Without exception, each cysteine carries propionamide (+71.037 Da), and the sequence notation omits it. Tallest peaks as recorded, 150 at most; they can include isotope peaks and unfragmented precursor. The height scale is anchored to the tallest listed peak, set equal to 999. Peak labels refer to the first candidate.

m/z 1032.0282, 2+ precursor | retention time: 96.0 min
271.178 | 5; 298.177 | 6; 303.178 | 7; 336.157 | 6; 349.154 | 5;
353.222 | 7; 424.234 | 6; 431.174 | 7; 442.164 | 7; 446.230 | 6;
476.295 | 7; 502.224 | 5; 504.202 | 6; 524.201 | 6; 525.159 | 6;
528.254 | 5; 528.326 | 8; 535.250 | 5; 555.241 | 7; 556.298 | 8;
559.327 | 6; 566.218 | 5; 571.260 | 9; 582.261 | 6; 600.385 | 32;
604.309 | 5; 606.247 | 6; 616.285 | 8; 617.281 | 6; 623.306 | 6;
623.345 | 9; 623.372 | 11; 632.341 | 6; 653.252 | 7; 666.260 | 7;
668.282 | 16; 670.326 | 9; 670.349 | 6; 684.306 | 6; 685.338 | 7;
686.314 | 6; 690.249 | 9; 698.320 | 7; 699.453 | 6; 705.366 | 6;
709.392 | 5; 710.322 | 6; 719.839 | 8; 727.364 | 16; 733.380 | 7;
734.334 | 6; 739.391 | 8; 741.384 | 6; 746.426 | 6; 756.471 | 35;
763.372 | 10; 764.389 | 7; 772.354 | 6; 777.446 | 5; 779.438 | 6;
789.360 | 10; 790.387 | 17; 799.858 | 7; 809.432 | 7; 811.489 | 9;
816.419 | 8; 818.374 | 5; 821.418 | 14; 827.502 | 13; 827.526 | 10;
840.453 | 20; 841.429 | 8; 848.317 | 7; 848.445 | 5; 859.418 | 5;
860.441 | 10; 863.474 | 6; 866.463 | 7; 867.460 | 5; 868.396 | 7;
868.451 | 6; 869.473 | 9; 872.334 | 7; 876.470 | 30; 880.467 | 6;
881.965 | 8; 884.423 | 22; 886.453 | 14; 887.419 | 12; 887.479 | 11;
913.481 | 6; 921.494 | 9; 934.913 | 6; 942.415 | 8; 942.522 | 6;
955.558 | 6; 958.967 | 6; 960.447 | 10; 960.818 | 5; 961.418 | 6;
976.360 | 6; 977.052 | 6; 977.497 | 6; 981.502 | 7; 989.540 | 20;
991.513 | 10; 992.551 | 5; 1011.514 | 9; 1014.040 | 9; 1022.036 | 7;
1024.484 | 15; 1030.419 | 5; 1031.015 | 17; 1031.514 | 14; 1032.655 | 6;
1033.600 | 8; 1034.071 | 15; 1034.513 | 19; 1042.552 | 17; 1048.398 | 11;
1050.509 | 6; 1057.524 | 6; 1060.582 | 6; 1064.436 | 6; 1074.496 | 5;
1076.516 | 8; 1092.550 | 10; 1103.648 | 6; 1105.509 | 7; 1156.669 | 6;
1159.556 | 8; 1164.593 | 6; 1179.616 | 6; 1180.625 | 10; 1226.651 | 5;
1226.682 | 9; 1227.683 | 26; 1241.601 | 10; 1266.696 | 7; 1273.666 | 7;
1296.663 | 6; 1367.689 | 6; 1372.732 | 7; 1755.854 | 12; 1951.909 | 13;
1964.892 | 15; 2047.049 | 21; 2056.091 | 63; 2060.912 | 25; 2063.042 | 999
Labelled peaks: 442.16 b4, 555.24 b5, 632.34 y5, 653.25 b6-NH3, 763.37 y6, 859.42 y7-NH3, 860.44 y14-NH3^2+, 876.47 y7, 961.42 b8, 989.54 y8, 1074.50 b9, 2063.04 p
Likeliest peptide: (-17.03)-QQSDLDKYIILMTLQDR
Estimated confidence: weak, 60%
Runners-up: something else (weak, 40%)

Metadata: The sample originates from Homo sapiens. Recorded for this sample: material: cerebral cortex; clinical group: chronic traumatic encephalopathy; extract: sarkosyl-insoluble fraction. Protein cleavage by trypsin. Mass spectrometer used: timsTOF Pro.